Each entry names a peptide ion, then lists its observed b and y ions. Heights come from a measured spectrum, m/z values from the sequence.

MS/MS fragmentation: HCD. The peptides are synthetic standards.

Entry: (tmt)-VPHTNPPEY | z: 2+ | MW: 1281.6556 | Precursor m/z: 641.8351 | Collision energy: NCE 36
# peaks
505.229|100 <y4>
329.239|46 <b1>
408.177|38 <y3>
778.441|37 <b5>
389.724|25 <b5²⁺>
438.250|21 <b6²⁺>
563.350|19 <b3>
664.398|12 <b4>
332.703|8 <b4²⁺>
426.291|7 <b2>
182.081|2 <y1>
311.124|2 <y2>
551.298|1 <b8²⁺>

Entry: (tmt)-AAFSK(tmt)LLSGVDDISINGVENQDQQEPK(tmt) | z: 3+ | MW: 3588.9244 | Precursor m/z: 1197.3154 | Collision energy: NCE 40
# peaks
473.328|100 <y2>
831.977|72 <b12²⁺>
774.464|19 <b11²⁺>
376.276|16 <y1>
595.389|15 <b7²⁺>
538.847|14 <b6²⁺>
301.207|12 <b1>
667.416|12 <b9²⁺>
932.035|12 <b14²⁺>
372.244|11 <b2>
602.371|11 <y3>
888.519|11 <b13²⁺>
482.305|10 <b5²⁺>
638.905|10 <b8²⁺>
963.603|10 <b5>
1076.687|10 <b6>
858.488|9 <y5>
716.950|8 <b10²⁺>
973.515|8 <y6>
519.313|7 <b3>
730.430|7 <y4>
1189.771|6 <b7>
606.345|5 <b4>
1276.803|4 <b8>
1662.947|4 <b12>
1045.599|3 <b16²⁺>
1074.109|3 <b17²⁺>
1101.574|3 <y7>
1215.617|3 <y8>
1344.659|3 <y9>
1333.824|2 <b9>
1547.920|2 <b11>
988.577|1 <b15²⁺>
1432.893|1 <b10>
1500.749|1 <y11>

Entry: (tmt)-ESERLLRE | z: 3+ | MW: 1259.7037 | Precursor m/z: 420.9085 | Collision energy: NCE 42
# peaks
366.198|100 <b4²⁺>
359.213|90 <b1>
446.245|82 <b2>
530.330|74 <y4>
417.246|63 <y3>
575.287|55 <b3>
451.756|30 <y7²⁺>
304.162|26 <y2>
343.719|25 <y5²⁺>
148.060|23 <y1>
479.282|21 <b6²⁺>
422.740|17 <b5²⁺>
408.240|6 <y6²⁺>

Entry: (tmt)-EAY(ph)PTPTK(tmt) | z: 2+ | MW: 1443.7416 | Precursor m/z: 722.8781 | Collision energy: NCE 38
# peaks
574.376|100 <y3>
772.477|87 <y5>
673.280|77 <b3>
359.213|73 <b1>
430.250|63 <b2>
376.276|43 <y1>
1086.543|19 <y7>
871.380|13 <b5>
675.424|9 <y4>
1015.506|9 <y6>
477.323|7 <y2>
770.332|5 <b4>
1069.480|4 <b7>

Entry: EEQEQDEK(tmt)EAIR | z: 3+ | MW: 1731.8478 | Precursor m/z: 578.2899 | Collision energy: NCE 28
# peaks
545.309|100 <y7²⁺>
673.859|93 <y9²⁺>
609.338|86 <y8²⁺>
737.889|51 <y10²⁺>
487.795|33 <y6²⁺>
488.283|28 <y4>
423.274|25 <y5²⁺>
359.240|21 <y3>
175.119|17 <y1>
288.203|15 <y2>
259.092|9 <b2>
387.151|4 <b3>
802.410|3 <y11²⁺>
516.194|2 <b4>